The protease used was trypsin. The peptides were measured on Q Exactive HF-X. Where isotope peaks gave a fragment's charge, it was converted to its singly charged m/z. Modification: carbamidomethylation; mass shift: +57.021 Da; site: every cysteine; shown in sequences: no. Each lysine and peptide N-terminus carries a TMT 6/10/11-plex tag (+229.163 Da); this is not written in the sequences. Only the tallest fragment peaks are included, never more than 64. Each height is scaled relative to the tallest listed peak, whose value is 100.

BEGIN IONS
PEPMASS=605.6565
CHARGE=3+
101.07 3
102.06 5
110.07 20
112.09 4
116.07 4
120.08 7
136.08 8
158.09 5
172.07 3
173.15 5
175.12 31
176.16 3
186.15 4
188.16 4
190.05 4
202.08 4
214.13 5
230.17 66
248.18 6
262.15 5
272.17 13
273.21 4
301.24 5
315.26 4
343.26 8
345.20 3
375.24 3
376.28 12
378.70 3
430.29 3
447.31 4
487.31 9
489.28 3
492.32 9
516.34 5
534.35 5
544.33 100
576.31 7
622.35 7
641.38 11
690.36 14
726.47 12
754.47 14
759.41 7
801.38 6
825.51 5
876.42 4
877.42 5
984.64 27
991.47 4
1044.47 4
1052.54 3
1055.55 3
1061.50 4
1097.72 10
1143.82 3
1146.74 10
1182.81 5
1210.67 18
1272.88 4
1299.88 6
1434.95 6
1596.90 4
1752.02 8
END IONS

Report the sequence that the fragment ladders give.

The 3+ precursor ion, m/z 605.6565, has neutral mass 1813.948 Da.

Stepping through the y ions from the C-terminus, beginning from water plus a proton (19.018):
y1 175.12: +156.10 = R
y2 262.15: +87.03 = S
y3 375.24: +113.09 = L/I
y4 489.28: +114.04 = N
y5 576.31: +87.03 = S
y6 690.36: +114.05 = N
y 876.42: +186.06 = maybe W, or A + D, or E + G; order not shown
y 1061.50: +185.08 = maybe A + N, or G + Q; order not shown
Final y -> MH+: 753.45 = a gap of unknown composition

Start at 1.007 (a proton) and follow the b series from the N-terminus:
b1 343.26: +342.25 = L/I with the terminal +229.16
b2 430.29: +87.03 = S
b3 487.31: +57.02 = G
b4 544.33: +57.02 = G
b5 641.38: +97.05 = P
b6 754.47: +113.09 = L/I
b7 825.51: +71.04 = A

Given the precursor mass, the b ion at 825.51 and the y ion at 876.42 break bonds that are 114.03 apart: N

So far the sequence reads LSGGPLAN[gap 186.06]NSNLSR, with masses in place of the unread parts. Each L may be isoleucine.

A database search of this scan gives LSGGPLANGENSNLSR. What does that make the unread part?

The gap of 186.06 is GE, calculated 186.064.
Calculated mass 1813.949 Da; observed 1813.948 Da.

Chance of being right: 0.99
Marked peaks: 102.06 [imm. E] | 112.09 [imm. R-NH3] | 158.09 [y1-NH3+] | 175.12 [y1+] | 202.08 [internal SGG] | 230.17 [tag ion] | 262.15 [y2+] | 315.26 [a1+] | 343.26 [b1+] | 375.24 [y3+] | 430.29 [b2+] | 487.31 [b3+] | 489.28 [y4+] | 516.34 [a4+] | 544.33 [b4+] | 576.31 [y5+] | 641.38 [b5+] | 690.36 [y6+] | 726.47 [a6+] | 754.47 [b6+] | 825.51 [b7+] | 876.42 [y8+] | 1044.47 [y10-NH3+] | 1061.50 [y10+]